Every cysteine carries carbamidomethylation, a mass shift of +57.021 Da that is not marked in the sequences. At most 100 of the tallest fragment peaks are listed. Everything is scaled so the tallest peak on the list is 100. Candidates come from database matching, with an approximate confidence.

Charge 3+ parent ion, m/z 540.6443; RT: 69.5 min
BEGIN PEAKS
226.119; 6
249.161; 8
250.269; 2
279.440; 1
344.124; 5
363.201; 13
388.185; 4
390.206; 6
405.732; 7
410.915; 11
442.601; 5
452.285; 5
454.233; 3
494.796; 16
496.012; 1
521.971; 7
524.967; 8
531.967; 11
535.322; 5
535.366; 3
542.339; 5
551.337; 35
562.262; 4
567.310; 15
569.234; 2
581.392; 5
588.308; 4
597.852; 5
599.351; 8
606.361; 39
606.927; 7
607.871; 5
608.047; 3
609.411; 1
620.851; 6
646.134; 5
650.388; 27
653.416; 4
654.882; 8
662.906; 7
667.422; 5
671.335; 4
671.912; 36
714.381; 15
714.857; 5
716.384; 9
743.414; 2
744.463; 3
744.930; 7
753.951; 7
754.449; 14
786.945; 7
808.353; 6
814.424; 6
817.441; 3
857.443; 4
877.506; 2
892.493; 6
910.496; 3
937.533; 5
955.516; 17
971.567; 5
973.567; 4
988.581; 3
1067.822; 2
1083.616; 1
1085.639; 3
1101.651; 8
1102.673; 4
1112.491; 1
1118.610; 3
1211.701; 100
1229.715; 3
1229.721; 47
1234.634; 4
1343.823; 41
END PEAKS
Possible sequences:
  GGYLQID[Dehydrated]KLDFIKK | moderate
Assigned peaks:
- y10-18, 1211.701
- y10, 1229.721
- y10-18(2+), 606.361
- y11(2+), 671.912
- y9(2+), 551.337
- y5, 650.388
- y8(2+), 494.796
- y9, 1101.651
- y11-18(2+), 662.906
- y12-17(2+), 744.930
- internal-D[Dehydrated]K, 226.119
- y8-17, 971.567
- y9-18(2+), 542.339
- internal-ID[Dehydrated]KL, 452.285
- b8, 857.443
- y4, 535.366
- internal-D[Dehydrated]KLD, 454.233
- y8, 988.581

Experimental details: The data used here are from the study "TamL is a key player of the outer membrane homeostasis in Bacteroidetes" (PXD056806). Sampled organism(s): Flavobacterium johnsoniae. The study asks what the TamA-like lipoprotein TamL does in the Bacteroidota Flavobacterium johnsoniae, using an IPTG-controlled TamL depletion strain. Cells were grown with IPTG (TamL expressed) or without it (TamL depleted), and outer membrane fractions and outer membrane vesicles were compared by label-free proteomics, with lipidomics and pull-downs as further analyses. Sample conditions: medium: CYE medium. The digestion used trypsin. The instrument used was timsTOF Pro.